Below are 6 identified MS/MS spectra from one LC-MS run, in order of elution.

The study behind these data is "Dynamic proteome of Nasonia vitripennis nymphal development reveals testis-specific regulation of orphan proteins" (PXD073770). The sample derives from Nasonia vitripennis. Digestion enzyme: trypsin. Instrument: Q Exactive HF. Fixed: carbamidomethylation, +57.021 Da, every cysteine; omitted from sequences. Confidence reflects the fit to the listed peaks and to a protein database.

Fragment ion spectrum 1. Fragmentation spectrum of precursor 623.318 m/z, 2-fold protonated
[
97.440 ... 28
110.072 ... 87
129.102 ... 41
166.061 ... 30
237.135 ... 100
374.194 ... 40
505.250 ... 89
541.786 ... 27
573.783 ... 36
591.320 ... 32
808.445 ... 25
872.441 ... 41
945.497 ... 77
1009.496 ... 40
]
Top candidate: VHHLSM[Oxidation]HNVR - highly likely
Peak labels: 110.07 Imm-H, 237.14 b2, 374.19 b3, 505.25 y8²⁺, 541.79 y9-CH4SO²⁺, 573.78 y9²⁺, 591.32 precursor-CH4SO²⁺, 808.45 y7-CH4SO, 872.44 y7, 945.50 y8-CH4SO, 1009.50 y8

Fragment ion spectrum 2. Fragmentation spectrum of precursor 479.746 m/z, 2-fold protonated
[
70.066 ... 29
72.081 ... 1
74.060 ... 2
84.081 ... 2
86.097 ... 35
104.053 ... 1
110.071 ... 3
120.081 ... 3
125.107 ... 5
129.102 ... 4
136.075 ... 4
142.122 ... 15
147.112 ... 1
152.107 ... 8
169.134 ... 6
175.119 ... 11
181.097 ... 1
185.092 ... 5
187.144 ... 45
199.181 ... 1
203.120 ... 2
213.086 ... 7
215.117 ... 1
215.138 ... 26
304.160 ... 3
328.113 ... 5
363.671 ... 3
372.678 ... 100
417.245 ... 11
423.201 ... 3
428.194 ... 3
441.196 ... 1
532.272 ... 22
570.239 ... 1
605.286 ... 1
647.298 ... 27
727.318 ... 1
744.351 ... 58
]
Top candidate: LTPDDIER - almost certain
Peak labels: 70.07 Imm-P, 74.06 Imm-T, 86.10 Imm-L/I, 175.12 y1, 185.09 internal-PD-CO, 187.14 a2, 213.09 internal-PD, 215.14 b2, 304.16 y2, 328.11 internal-PDD, 363.67 y6-H2O²⁺, 372.68 y6²⁺, 417.25 y3, 423.20 y7²⁺, 441.20 internal-PDDI, 532.27 y4, 570.24 internal-PDDIE, 647.30 y5, 727.32 y6-NH3, 744.35 y6

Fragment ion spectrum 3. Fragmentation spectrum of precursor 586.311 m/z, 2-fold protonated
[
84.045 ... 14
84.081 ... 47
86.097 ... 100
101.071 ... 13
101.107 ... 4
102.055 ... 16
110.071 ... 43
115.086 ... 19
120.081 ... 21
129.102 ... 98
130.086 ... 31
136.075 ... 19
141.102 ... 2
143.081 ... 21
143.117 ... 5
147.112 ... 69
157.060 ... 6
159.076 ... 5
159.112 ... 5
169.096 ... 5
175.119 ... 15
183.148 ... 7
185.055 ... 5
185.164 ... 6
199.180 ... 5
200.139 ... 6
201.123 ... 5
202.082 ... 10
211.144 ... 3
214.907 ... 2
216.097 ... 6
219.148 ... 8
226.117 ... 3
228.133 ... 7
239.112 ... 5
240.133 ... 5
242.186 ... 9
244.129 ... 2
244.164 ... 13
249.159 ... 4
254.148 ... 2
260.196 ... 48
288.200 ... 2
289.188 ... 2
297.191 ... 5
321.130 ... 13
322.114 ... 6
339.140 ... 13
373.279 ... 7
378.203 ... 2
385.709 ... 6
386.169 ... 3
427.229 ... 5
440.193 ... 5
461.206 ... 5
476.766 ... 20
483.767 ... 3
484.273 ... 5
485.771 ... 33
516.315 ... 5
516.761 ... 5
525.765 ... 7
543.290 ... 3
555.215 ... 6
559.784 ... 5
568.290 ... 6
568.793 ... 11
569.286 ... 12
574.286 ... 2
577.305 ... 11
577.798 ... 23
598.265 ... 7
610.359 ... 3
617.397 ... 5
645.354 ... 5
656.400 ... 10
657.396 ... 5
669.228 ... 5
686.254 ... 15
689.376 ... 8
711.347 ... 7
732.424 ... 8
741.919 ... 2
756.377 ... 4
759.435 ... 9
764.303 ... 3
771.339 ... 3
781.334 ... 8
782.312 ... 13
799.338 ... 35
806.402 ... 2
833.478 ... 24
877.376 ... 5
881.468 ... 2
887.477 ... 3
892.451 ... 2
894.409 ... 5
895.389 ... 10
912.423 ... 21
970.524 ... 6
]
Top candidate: SNHTDMLILK - almost certain
Peak labels: 84.08 Imm-K-NH3, 86.10 Imm-L/I, 101.11 Imm-K, 110.07 Imm-H, 129.10 y1-H2O, 130.09 y1-NH3, 147.11 y1, 185.06 b2-NH3, 202.08 b2, 239.11 internal-HT, 242.19 y2-H2O, 260.20 y2, 321.13 b3-H2O, 322.11 b3-NH3, 339.14 b3, 373.28 y3, 461.21 internal-TDML, 476.77 y8-H2O²⁺, 485.77 y8²⁺, 555.22 b5, 577.31 precursor-H2O²⁺, 577.80 precursor-NH3²⁺, 669.23 b6-NH3, 686.25 b6, 732.42 y6, 771.34 a7, 781.33 b7-H2O, 782.31 b7-NH3, 799.34 b7, 833.48 y7, 894.41 b8-H2O, 895.39 b8-NH3, 912.42 b8

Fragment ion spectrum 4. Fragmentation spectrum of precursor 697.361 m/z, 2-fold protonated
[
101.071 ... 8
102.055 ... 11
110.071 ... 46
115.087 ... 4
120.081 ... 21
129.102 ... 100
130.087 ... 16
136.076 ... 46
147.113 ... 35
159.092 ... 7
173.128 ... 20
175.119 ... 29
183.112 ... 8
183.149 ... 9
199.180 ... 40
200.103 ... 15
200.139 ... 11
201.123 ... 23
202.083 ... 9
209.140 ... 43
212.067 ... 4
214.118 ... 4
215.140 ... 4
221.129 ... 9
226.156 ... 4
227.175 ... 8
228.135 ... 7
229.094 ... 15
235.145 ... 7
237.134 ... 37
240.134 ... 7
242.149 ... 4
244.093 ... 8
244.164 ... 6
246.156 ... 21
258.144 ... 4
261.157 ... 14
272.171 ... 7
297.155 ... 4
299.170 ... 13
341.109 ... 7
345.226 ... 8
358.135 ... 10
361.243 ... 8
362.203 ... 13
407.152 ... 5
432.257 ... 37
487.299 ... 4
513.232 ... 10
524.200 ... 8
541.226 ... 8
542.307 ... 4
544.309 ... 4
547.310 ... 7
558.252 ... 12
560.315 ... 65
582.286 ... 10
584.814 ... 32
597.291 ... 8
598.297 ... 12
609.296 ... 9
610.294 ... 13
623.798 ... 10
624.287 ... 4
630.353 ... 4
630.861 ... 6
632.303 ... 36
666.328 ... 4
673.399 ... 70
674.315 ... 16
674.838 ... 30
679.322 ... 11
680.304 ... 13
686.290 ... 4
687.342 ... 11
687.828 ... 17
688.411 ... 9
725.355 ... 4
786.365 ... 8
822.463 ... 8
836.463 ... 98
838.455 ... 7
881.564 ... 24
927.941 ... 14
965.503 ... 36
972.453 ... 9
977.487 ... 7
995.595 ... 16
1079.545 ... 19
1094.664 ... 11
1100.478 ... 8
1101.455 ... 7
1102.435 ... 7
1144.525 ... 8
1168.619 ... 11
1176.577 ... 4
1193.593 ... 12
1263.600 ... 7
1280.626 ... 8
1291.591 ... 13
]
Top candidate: LSNNEYIQSVAR - almost certain
Peak labels: 101.07 Imm-Q, 102.06 Imm-E, 136.08 Imm-Y, 173.13 a2, 175.12 y1, 183.11 b2-H2O, 201.12 b2, 240.13 internal-SVA-H2O, 246.16 y2, 258.14 internal-SVA, 297.16 b3-H2O, 345.23 y3, 358.14 internal-NNE, 432.26 y4, 541.23 b5-NH3, 542.31 y5-H2O, 558.25 b5, 560.32 y5, 632.30 y11-NH3²⁺, 673.40 y6, 836.46 y7, 965.50 y8, 1079.55 y9, 1193.59 y10, 1263.60 y11-NH3, 1280.63 y11

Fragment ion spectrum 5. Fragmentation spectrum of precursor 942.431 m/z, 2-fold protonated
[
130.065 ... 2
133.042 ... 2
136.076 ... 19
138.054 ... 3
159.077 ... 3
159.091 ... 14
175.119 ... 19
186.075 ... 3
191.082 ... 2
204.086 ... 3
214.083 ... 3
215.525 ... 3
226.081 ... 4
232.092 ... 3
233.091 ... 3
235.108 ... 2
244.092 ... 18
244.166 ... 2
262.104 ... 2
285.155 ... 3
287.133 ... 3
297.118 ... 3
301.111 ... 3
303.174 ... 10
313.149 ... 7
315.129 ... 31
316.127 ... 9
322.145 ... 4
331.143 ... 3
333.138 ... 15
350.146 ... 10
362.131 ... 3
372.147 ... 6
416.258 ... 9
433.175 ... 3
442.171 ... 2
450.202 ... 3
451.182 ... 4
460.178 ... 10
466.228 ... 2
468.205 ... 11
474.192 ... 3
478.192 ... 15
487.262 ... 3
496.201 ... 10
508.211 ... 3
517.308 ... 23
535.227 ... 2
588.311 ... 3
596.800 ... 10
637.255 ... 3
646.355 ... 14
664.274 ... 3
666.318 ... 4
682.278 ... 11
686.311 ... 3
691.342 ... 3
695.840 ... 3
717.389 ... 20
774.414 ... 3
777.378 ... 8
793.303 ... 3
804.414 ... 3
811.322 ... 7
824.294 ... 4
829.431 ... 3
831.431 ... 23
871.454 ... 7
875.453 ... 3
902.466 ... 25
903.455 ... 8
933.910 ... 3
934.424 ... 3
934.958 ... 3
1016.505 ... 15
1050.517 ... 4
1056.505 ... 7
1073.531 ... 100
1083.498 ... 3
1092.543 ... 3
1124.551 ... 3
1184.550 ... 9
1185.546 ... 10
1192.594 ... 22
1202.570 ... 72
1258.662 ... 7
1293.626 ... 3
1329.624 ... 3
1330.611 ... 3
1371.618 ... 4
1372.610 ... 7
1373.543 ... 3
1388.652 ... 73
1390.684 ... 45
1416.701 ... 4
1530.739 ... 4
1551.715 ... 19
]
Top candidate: SSSAYWEGNANAETLQR - almost certain
Peak labels: 136.08 Imm-Y, 159.08 internal-SA, 159.09 Imm-W, 175.12 y1, 235.11 internal-AY, 244.09 b3-H2O, 262.10 b3, 301.11 internal-EGN, 303.17 y2, 315.13 b4-H2O, 316.13 internal-WE, 333.14 b4, 350.15 internal-YW, 372.15 internal-EGNA, 416.26 y3, 468.21 a5, 478.19 b5-H2O, 496.20 b5, 517.31 y4, 646.36 y5, 664.27 b6-H2O, 682.28 b6, 686.31 y12-NH3²⁺, 717.39 y6, 793.30 b7-H2O, 811.32 b7, 831.43 y7, 902.47 y8, 933.91 precursor-NH3²⁺, 1016.51 y9, 1056.51 y10-NH3, 1073.53 y10, 1184.55 y11-H2O, 1185.55 y11-NH3, 1202.57 y11, 1371.62 y12-NH3, 1388.65 y12, 1551.72 y13

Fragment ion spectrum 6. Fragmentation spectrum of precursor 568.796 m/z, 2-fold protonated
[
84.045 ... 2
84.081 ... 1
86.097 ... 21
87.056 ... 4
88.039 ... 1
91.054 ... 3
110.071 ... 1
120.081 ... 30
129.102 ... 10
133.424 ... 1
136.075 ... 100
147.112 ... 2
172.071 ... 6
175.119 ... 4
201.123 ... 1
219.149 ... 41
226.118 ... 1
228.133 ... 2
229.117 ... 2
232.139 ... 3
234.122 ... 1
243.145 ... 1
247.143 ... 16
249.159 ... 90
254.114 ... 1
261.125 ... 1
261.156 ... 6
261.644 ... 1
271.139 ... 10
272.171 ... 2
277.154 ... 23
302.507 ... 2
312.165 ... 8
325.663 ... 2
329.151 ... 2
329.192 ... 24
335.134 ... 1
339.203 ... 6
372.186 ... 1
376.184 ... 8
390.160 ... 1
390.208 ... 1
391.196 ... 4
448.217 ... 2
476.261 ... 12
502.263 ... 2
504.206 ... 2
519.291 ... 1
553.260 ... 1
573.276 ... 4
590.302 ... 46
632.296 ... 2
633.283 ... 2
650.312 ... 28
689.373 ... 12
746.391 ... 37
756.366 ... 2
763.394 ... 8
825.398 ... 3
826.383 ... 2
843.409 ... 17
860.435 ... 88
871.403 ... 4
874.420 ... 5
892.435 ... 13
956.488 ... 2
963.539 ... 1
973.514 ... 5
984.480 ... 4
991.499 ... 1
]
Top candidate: YLNGVNFPGR - almost certain
Peak labels: 86.10 Imm-L/I, 87.06 Imm-N, 120.08 Imm-F, 136.08 Imm-Y, 172.07 internal-NG, 175.12 y1, 228.13 internal-LN, 232.14 y2, 249.16 a2, 271.14 internal-NGV, 277.15 b2, 312.17 y3-NH3, 329.19 y3, 391.20 b3, 448.22 b4, 476.26 y4, 573.28 y5-NH3, 590.30 y5, 689.37 y6, 746.39 y7, 843.41 y8-NH3, 860.44 y8, 956.49 y9-NH3, 973.51 y9
Looks chimeric with: FVELPYENK (2+, m/z 569.79): 147.11 y1, 247.14 b2, 261.16 y2, 376.18 b3, 553.26 y4, 650.31 y5, 763.39 y6, 892.44 y7, 991.50 y8